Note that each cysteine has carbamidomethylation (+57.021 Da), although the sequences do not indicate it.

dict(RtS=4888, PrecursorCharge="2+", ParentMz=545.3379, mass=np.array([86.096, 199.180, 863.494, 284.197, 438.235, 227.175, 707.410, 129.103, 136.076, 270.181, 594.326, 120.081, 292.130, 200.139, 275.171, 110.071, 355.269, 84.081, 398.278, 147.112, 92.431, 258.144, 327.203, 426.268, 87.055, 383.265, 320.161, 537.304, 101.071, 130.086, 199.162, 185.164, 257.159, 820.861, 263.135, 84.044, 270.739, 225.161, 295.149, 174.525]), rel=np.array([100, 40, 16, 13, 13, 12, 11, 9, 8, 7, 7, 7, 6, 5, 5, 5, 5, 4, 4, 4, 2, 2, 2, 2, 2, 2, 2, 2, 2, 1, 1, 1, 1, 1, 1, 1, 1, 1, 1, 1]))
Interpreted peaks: 147.112 y1 +K, 275.171 y2 +Q, 438.235 y3 +Y, 537.304 y4 +V, 594.326 y5 +G, 707.410 y6 +L, 863.494 y8 +GV, 227.175 b2 +LL, 284.197 b3 +G, 383.265 b4 +V, 129.103 y1-H2O, 130.086 y1-NH3, 257.159 y2-H2O, 258.144 y2-NH3, 199.180 a2, 355.269 a4, 270.181 internal LGV, 292.130 internal YQ, 320.161 internal GVY, 327.203 internal GVLG, 84.044 imm. Q-NH3, 84.081 imm. K-NH3, 86.096 imm. L/I, 101.071 imm. Q, 136.076 imm. Y
Suggested sequence: LLGVLGVYQK
Confidence in the match: almost certain
Modified residues: none | Monoisotopic mass: 1088.6594 Da | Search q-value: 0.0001 | Neutral mass: 1088.661 Da | Order not shown by the fragments: none

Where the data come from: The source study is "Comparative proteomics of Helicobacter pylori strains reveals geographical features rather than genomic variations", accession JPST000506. The study profiles the whole proteomes of 7 Helicobacter pylori strains by LC-MS/MS. It searches the data against a non-redundant tryptic peptide database built from 52 sequenced H. pylori genomes, so that strains without a sequenced genome can also be analysed. Strains are clustered by proteome profile and compared with genome-based clustering, and phosphorylation sites are identified. The protease here was trypsin.